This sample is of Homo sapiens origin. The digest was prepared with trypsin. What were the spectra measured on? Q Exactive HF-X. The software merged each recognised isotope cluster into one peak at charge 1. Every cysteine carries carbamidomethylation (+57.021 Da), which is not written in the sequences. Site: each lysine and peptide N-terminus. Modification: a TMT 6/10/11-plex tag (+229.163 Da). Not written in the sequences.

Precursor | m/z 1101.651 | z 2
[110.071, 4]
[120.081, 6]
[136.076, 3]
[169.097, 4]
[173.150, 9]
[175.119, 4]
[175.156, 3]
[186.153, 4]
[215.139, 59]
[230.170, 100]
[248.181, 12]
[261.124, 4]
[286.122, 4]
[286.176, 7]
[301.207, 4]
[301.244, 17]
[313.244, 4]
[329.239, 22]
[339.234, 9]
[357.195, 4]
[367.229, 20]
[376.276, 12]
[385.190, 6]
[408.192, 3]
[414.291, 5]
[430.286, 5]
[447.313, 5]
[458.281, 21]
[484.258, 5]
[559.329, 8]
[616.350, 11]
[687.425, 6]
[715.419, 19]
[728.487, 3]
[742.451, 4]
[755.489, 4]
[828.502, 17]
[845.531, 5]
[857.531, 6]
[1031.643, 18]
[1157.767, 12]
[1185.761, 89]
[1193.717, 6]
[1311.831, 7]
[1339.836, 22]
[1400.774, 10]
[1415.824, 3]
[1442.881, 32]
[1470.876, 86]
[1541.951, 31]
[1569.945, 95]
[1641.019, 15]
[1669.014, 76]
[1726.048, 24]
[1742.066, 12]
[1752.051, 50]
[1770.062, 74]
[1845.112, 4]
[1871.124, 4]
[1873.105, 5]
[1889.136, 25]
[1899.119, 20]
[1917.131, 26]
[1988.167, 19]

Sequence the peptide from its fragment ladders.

Precursor (2+) at m/z 1101.651: neutral mass 2201.287 Da.

b series, read from the N-terminus, beginning at a proton (1.007):
b1 329.239: +328.232 = V with the terminal +229.16
b2 458.281: +129.042 = E
b3 559.329: +101.048 = T
b4 616.350: +57.021 = G
b5 715.419: +99.069 = V
b6 828.502: +113.083 = L/I
b7 1185.761: +357.259 = K(+229.16)
b9 1339.836: +154.075 = a gap that fits G + P (order open)
b10 1470.876: +131.040 = M
b11 1569.945: +99.069 = V
b12 1669.014: +99.069 = V
b13 1770.062: +101.048 = T
b14 1917.131: +147.069 = F
b15 1988.167: +71.036 = A
Beyond the last b ion, up to the whole peptide (MH+, less water): 196.12 = a gap that fits P + V (order open)

These steps get as far as VETGVLK<gap 154.075>MVVTFA<gap 196.12>, leaving the gaps open. L = Leu or Ile.

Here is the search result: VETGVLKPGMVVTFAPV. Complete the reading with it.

154.075: PG, 154.074 by calculation
196.12: PV, 196.121 by calculation
Its calculated mass is 2201.290 Da, and the precursor gives 2201.287.

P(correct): 0.99
Peak identities: 120.081 -> immonium F, 169.097 -> int. AP, 215.139 -> y2, 230.170 -> intact tag, 286.122 -> int. PGM, 286.176 -> y3, 301.244 -> a1, 329.239 -> b1, 385.190 -> int. PGMV, 430.286 -> a2, 458.281 -> b2, 484.258 -> int. PGMVV, 559.329 -> b3, 616.350 -> b4, 687.425 -> a5, 715.419 -> b5, 828.502 -> b6, 1157.767 -> a7, 1185.761 -> b7, 1339.836 -> b9, 1442.881 -> a10, 1470.876 -> b10, 1541.951 -> a11, 1569.945 -> b11, 1641.019 -> a12, 1669.014 -> b12, 1742.066 -> a13, 1752.051 -> b13-H2O, 1770.062 -> b13, 1889.136 -> a14, 1899.119 -> b14-H2O, 1917.131 -> b14, 1988.167 -> b15